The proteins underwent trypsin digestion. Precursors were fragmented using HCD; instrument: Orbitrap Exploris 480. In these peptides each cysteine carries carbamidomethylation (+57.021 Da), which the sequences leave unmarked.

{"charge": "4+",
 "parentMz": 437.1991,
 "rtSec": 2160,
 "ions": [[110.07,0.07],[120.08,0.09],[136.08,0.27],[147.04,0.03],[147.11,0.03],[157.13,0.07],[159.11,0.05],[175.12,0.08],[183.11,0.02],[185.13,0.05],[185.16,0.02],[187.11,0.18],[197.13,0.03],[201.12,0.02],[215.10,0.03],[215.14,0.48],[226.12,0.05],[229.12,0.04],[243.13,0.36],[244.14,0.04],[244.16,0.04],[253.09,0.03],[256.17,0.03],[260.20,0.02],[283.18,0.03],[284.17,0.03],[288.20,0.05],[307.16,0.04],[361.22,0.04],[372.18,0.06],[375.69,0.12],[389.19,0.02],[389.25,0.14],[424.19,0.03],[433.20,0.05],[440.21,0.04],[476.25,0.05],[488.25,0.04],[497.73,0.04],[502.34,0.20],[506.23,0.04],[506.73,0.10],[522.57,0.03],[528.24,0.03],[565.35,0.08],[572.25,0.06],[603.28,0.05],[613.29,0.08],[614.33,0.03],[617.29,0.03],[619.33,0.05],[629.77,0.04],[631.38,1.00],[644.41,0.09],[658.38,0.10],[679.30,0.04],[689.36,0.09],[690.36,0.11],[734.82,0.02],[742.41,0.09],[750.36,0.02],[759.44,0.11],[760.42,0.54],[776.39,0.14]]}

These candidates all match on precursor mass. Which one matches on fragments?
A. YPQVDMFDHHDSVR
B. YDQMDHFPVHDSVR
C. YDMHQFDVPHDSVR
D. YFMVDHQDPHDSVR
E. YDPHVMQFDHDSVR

Answer: A
Matched fragment ions of the b and y series: 15 for A, 5 for B, 5 for C, 6 for D and 6 for E.

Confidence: 99%
Labelled peaks: 110.07: immonium H, 120.08: immonium F, 136.08: immonium Y, 175.12: y1, 307.16: y5(2+), 361.22: y3, 375.69: y6(2+), 389.19: b3, 424.19: y7-H2O(2+), 433.20: y7(2+), 440.21: PQVD internal, 476.25: y4, 488.25: b4, 497.73: y8-H2O(2+), 506.73: y8(2+), 528.24: y13(3+), 572.25: y9(2+), 603.28: b5, 629.77: y10(2+), 679.30: y11(2+), 734.82: y12-NH3(2+), 750.36: y6